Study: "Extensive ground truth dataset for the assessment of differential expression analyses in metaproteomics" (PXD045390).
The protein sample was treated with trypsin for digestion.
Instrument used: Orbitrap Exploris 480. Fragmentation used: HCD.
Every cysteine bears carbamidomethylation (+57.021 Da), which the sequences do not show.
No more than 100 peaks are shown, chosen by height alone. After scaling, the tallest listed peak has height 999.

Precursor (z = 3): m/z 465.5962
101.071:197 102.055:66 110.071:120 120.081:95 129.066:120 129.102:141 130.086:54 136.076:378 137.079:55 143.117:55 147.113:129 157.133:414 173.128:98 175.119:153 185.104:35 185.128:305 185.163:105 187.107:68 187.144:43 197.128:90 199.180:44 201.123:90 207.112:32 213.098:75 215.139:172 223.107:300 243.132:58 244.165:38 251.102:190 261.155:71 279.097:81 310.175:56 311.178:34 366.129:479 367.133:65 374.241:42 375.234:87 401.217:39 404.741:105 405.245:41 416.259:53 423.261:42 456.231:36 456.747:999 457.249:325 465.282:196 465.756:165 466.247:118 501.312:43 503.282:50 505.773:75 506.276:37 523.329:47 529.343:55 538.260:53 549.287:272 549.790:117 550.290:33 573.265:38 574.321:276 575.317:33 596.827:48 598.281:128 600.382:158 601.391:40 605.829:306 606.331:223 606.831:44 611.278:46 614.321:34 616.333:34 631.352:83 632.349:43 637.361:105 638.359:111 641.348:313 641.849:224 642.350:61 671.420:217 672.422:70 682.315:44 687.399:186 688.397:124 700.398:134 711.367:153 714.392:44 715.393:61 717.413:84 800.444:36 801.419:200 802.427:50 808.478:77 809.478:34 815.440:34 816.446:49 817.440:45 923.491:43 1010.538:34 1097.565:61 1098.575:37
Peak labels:
- Imm-Q, 101.07
- Imm-H, 110.07
- a2, 157.13
- y1, 175.12
- b2, 185.13
- y7++, 404.74
- y7++ isotope, 405.25
- y3, 416.26
- y9++, 505.77
- y9++ isotope, 506.28
- y4, 529.34
- y10++, 549.29
- y10++ isotope, 549.79
- y10++ 2nd isotope, 550.29
- y11-H2O++, 596.83
- y5, 600.38
- y5 isotope, 601.39
- y11++, 605.83
- y11++ isotope, 606.33
- y11++ 2nd isotope, 606.83
- y12++, 641.35
- y12++ isotope, 641.85
- y12++ 2nd isotope, 642.35
- y6, 671.42
- y6 isotope, 672.42
- y7, 808.48
- y7 isotope, 809.48
- y9, 1010.54
- y10, 1097.57
- y10 isotope, 1098.58
Putative peptide: IALSSDHAAIQLR
Estimated confidence: confident
Modifications: none
Elemental formula: C60H103N19O19
Bond coverage: 10 of 12
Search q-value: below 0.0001
Probably mixed in: KNEPELLAEINK (3+, m/z 466.59): y1 147.11, y2 261.16, y3 374.24, y4 503.28, y5 574.32, b5 598.28, y6 687.40, b6 711.37